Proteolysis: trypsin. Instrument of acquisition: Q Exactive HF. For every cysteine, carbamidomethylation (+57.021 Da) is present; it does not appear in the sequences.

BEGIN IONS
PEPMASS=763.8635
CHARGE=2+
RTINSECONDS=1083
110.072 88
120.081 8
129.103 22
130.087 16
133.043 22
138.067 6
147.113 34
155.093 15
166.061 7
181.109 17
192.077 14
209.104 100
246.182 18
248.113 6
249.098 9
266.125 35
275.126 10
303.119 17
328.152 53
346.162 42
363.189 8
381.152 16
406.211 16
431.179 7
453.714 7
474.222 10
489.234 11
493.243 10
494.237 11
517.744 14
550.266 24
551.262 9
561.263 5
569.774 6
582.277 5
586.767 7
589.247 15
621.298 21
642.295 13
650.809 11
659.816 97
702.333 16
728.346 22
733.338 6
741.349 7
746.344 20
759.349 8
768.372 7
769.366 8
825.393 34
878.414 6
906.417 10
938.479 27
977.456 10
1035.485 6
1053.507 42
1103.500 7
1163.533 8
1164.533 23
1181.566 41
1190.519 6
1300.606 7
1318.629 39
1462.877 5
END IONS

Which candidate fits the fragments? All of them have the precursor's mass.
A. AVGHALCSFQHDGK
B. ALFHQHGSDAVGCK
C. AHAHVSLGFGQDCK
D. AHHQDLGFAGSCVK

D

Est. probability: 0.99
Peak identities: y1 (147.113), y2 (246.182), y3 (406.211), y4 (493.243), y5 (550.266), y6 (621.298), y7 (768.372), y8 (825.393), y9 (938.479), y10 (1053.507), y11 (1181.566), y12 (1318.629), y12++ (659.816), y13++ (728.346), b2 (209.104), b3 (346.162), b4 (474.222), b5 (589.247), b6 (702.333), b7 (759.349), b8 (906.417), b8++ (453.714), b9 (977.456), b9++ (489.234), b10++ (517.744), b11++ (561.263), y1-H2O (129.103), y1-NH3 (130.087), y10-H2O (1035.485), y11-NH3 (1164.533), y11-H2O++ (582.277), y12-H2O (1300.606), y12-H2O++ (650.809), b3-H2O (328.152), b7-H2O (741.349), b11-H2O (1103.500), a2 (181.109), int(HQ) (266.125), int(HH) (275.126), int(HQD) (381.152), int(HQDL) (494.237), Imm-H (110.072), Imm-F (120.081), Imm-C(cam) (133.043)